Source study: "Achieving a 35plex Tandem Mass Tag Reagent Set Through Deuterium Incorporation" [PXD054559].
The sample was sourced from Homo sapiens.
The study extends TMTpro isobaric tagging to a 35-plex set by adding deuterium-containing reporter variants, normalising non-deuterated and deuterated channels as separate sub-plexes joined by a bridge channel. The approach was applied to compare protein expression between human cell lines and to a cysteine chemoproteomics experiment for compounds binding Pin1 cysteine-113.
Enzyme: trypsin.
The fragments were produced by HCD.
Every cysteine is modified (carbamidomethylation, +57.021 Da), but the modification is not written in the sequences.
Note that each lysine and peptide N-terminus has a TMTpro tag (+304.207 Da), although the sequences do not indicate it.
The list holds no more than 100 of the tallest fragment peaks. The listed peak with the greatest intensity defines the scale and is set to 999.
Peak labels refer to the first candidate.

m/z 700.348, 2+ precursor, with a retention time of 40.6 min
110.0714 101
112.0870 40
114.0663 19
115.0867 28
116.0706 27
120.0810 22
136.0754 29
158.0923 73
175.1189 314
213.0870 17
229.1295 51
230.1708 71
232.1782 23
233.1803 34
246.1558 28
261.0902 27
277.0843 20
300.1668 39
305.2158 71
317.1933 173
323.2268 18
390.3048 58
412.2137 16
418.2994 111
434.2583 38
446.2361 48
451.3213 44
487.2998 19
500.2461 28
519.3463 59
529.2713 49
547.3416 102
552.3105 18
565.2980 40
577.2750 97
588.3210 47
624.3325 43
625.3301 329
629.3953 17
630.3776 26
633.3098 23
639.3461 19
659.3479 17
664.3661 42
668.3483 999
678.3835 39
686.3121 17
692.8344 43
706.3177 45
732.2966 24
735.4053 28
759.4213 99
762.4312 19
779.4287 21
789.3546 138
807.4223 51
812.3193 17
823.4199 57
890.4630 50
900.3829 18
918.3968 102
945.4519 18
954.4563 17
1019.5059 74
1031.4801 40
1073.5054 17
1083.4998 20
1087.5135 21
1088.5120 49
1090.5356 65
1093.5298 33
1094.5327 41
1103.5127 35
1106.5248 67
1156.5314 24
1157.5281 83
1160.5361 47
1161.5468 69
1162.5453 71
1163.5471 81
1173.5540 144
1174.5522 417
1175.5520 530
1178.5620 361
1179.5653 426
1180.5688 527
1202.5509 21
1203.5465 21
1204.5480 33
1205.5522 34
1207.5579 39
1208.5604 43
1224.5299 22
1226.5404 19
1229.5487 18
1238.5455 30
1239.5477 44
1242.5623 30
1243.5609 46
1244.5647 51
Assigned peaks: 175.1189 (y1) | 246.1558 (y2) | 317.1933 (y3) | 446.2361 (y4) | 577.2750 (y5) | 706.3177 (y6) | 418.2994 (b1) | 547.3416 (b2) | 823.4199 (b4) | 954.4563 (b5) | 1083.4998 (b6) | 158.0923 (y1-NH3) | 229.1295 (y2-NH3) | 300.1668 (y3-NH3) | 789.3546 (y7-CH4SO) | 918.3968 (y8-CH4SO) | 630.3776 (b3-CH4SO) | 759.4213 (b4-CH4SO) | 890.4630 (b5-CH4SO) | 1019.5059 (b6-CH4SO) | 1090.5356 (b7-CH4SO) | 1207.5579 (b8-H2O) | 390.3048 (a1) | 519.3463 (a2) | 668.3483 (prec-CH4SO++) | 112.0870 (imm. R-NH3) | 305.2158 (whole tag) | 1208.5604 (b8-H2O M+1)
What it could be:
#1 LEM[Oxidation]EMEAAR	0.99
Elemental formula: C51[13C]7H99N13[15N]2O20S2 | Theoretical neutral mass: 1398.6808 Da | Explained intensity: 38% | Bond coverage: 8 of 8